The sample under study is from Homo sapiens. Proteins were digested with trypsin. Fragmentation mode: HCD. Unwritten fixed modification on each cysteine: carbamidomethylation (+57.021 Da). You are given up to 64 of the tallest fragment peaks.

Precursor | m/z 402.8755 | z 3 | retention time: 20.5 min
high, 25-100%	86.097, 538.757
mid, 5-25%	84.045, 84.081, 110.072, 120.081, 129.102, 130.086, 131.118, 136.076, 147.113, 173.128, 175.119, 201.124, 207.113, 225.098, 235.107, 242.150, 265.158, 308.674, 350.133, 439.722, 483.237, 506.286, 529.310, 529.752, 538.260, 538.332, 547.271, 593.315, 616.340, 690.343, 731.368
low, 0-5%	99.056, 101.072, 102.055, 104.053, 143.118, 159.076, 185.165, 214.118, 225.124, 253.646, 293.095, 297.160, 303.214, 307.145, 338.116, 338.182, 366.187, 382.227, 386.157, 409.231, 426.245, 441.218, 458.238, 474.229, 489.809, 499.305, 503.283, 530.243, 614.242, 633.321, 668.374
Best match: LQSFDSPERK
Assignment confidence: near certain
Alternative assignments: none found
Modified residues: none; Elemental formula: C52H83N15O18; Error: +0.5 ppm; Matched intensity: 65%; From protein: RNA-binding protein 6 (RBM6, P78332); Species: Homo sapiens; Measured neutral mass: 1205.605 Da; Order not fixed by the main ion series: P7-E8
Ion assignments: 84.045 imm E-H2O, 84.081 imm K-NH3, 86.097 imm L/I, 101.072 imm Q, 102.055 imm E, 120.081 imm F, 129.102 y1-H2O, 130.086 y1-NH3, 147.113 y1, 207.113 internal-SF-CO, 225.124 b2-NH3, 235.107 internal-SF, 242.150 b2, 265.158 y4 2+, 303.214 y2, 308.674 y5 2+, 350.133 internal-SFD, 366.187 y6 2+, 439.722 y7 2+, 458.238 b4-H2O, 474.229 y8-H2O 2+, 483.237 y8 2+, 529.310 y4, 538.260 y9-H2O 2+, 538.757 y9-NH3 2+, 547.271 y9 2+, 616.340 y5, 731.368 y6